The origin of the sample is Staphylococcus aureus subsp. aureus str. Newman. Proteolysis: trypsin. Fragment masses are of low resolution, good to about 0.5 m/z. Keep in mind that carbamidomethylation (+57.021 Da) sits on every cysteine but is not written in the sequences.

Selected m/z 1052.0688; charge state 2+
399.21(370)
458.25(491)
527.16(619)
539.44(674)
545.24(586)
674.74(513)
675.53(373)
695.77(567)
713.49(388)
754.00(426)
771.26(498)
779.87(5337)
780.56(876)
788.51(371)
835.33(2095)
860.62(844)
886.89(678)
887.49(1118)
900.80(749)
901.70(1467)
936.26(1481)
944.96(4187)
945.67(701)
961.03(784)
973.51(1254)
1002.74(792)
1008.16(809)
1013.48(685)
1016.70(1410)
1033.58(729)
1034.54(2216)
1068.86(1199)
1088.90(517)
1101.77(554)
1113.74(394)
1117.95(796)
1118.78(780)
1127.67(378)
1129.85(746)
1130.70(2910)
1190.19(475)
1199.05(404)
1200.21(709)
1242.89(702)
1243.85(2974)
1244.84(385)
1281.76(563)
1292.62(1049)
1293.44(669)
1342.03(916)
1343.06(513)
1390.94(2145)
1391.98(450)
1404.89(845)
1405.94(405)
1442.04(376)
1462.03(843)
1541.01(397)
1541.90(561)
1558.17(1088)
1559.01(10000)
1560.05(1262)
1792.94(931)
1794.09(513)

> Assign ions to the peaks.
y5 at 539.44, y6 at 675.53, y7 at 788.51, y8 at 901.70, y9 at 1016.70, y10 at 1130.70, y11 at 1243.85, y12 at 1390.94, y13 at 1462.03, y14 at 1559.01, y14 2+ at 779.87, y16 2+ at 887.49, y17 2+ at 944.96, y18 2+ at 1002.74, b5 at 545.24, b7 at 713.49, b8 at 860.62, b9 at 973.51, b16 at 1792.94, y10-NH3 at 1113.74, y14-H2O at 1541.01, y14-NH3 at 1541.90, y15-H2O 2+ at 835.33, y17-H2O 2+ at 936.26, b4-H2O at 399.21, b5-H2O at 527.16, y11 iso1 at 1244.84, y12 iso1 at 1391.98, y14 iso1 at 1560.05, b16 iso1 at 1794.09

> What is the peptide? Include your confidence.
VDDSQPAFINDILK[+8.0142]VEGVK[+8.0142]
Posterior probability: 99%